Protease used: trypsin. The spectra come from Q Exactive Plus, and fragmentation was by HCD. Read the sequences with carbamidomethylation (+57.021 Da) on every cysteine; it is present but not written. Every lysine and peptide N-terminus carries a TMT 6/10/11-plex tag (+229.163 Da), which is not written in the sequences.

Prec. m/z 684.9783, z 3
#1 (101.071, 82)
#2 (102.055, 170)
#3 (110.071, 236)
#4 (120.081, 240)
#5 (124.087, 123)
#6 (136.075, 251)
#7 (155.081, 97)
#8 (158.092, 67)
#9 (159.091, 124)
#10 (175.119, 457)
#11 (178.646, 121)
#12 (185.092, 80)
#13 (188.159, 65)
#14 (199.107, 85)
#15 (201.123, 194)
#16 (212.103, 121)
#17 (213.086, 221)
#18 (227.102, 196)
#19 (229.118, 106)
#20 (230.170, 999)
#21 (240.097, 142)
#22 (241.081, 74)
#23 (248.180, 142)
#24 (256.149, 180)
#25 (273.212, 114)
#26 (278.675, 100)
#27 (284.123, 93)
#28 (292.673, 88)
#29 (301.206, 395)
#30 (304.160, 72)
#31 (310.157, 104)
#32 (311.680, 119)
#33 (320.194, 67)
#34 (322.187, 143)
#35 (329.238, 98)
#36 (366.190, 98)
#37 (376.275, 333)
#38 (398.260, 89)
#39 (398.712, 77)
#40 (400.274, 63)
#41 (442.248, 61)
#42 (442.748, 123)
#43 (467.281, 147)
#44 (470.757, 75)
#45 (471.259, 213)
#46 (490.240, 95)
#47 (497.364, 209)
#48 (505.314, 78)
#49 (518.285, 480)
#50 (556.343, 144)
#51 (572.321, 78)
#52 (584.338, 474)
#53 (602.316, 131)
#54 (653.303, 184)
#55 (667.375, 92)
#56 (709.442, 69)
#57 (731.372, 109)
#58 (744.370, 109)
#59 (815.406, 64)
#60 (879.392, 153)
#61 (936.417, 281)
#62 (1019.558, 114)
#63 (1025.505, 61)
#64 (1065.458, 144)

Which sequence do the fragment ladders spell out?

The precursor ion (m/z 684.9783, charge 3+) has a neutral mass of 2051.913 Da.

Here is the y series, read from the C-terminus and starting from water plus a proton (19.018):
y1 175.119: +156.101 = R
y2 304.160: +129.041 = E
y3 490.240: +186.080 = W
y4 653.303: +163.063 = Y
y6 879.392: +226.089 = possibly E + P (order not shown)
y7 936.417: +57.025 = G
y8 1065.458: +129.041 = E
From the last y ion up to MH+: 987.46 = an unread stretch

In the b series, reading runs from the N-terminus and begins at a proton (1.007):
b1 301.206: +300.199 = A with the terminal +229.16
b2 398.260: +97.054 = P
b3 584.338: +186.078 = W
b4 731.372: +147.034 = M(+15.99)

b 731.372 plus y 1065.458 differs from the neutral mass plus two protons by 257.10 = possibly A + W, or C(+57.02) + P, or E + Q (order not shown)

These steps get as far as APWM[+15.9949]<257.10>EG<226.089>YWER, leaving the gaps open.

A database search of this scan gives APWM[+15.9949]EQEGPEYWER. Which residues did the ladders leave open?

EQ weighs 257.101, for the gap of 257.10.
PE weighs 226.095, for the gap of 226.089.
Total: 2051.925 Da calculated, 2051.913 Da from the precursor.

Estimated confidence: 99%
Matched peaks:
y1 175.119
y2 304.160
y3 490.240
y4 653.303
y6 879.392
y7 936.417
y8 1065.458
b1 301.206
b2 398.260
b3 584.338
b4 731.372
y1-NH3 158.092
b4-CH4SO 667.375
a1 273.212
a3 556.343
int(EGP) 284.123
imm(Q) 101.071
imm(E) 102.055
imm(Y) 136.075
imm(W) 159.091
whole tag 230.170